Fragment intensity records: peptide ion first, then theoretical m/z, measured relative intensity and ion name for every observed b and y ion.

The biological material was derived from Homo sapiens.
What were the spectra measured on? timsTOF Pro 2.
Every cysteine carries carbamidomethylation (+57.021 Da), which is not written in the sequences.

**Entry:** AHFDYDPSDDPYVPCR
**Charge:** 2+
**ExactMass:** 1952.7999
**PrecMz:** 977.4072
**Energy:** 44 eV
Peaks
(356.172 1000) [b3]
(432.202 643) [y3]
(471.199 637) [b4]
(531.271 720) [y4]
(634.262 464) [b5]
(694.334 542) [y5]
(749.289 577) [b6]
(791.387 536) [y6]
(906.414 369) [y7]
(1108.473 435) [y9]
(1163.428 286) [b10]
(1205.526 565) [y10]
(1522.612 673) [b13]
END

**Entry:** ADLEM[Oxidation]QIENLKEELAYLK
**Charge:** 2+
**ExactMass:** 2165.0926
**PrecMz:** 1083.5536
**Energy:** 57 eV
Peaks
(423.260 637) [y3]
(429.198 682) [b4]
(494.297 254) [y4]
(576.233 492) [b5]
(704.292 1000) [b6]
(817.376 323) [b7]
(865.467 184) [y7]
(993.562 398) [y8]
(1220.688 408) [y10]
(1349.731 149) [y11]
(1462.815 353) [y12]
END

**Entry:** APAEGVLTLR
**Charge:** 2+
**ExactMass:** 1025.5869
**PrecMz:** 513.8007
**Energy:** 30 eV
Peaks
(389.251 473) [y3]
(426.198 523) [b5]
(502.335 606) [y4]
(601.403 271) [y5]
(638.351 292) [b7]
(658.425 1000) [y6]
(787.467 708) [y7]
(858.504 540) [y8]
(955.557 308) [y9]
END

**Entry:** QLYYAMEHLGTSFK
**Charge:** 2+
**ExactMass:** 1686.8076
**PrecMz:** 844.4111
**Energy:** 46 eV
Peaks
(242.150 159) [b2]
(405.213 138) [b3]
(539.282 565) [y5]
(568.277 423) [b4]
(652.366 289) [y6]
(789.425 1000) [y7]
(918.468 394) [y8]
(1049.508 582) [y9]
(1120.546 362) [y10]
(1283.609 252) [y11]
END